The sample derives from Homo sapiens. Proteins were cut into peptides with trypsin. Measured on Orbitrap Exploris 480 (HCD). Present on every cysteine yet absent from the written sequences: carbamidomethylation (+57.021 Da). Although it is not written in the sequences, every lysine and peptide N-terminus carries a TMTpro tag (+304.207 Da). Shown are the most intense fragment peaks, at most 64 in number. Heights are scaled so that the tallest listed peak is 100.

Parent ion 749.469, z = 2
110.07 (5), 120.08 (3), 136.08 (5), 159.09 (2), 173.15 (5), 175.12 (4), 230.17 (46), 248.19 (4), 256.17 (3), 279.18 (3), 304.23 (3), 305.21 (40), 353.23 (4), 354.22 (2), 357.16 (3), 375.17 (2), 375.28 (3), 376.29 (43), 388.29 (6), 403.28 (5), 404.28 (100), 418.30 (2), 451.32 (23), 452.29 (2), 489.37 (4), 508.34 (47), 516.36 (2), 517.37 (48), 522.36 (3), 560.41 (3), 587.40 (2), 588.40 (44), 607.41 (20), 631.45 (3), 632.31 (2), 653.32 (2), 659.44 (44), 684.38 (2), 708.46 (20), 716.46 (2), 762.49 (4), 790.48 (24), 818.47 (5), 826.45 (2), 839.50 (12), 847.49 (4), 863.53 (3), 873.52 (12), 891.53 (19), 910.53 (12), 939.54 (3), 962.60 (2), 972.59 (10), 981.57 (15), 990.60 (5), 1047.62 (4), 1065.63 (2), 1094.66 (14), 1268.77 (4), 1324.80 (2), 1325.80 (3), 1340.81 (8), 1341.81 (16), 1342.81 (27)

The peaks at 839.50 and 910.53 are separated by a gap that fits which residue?
The match is alanine (A): gap 71.03, residue mass 71.04.

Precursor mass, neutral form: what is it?
Applying (m/z − 1.00728) × 2 yields 1496.923 Da.

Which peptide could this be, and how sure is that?
1) VIAAMTVGK: 0.99

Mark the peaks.
* 404.28 = b1
* 517.37 = b2
* 508.34 = y2
* 588.40 = b3
* 659.44 = b4
* 376.29 = a1
* 305.21 = intact tag
* 790.48 = b5
* 451.32 = y1
* 708.46 = y4
* 607.41 = y3
* 891.53 = b6
* 981.57 = y7
* 1094.66 = y8
* 839.50 = y5
* 873.52 = b6-H2O
* 910.53 = y6
* 972.59 = b7-H2O
* 990.60 = b7
* 489.37 = a2
* 1047.62 = b8
* 762.49 = a5
* 631.45 = a4
* 256.17 = internal-IAA
* 560.41 = a3
* 863.53 = a6
* 375.17 = internal-AAMT
* 962.60 = a7

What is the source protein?
AP-2 complex subunit beta (AP2B1, P63010), residues 37 to 45.

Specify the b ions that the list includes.
b1, b2, b3, b4, b5, b6, b7 and b8.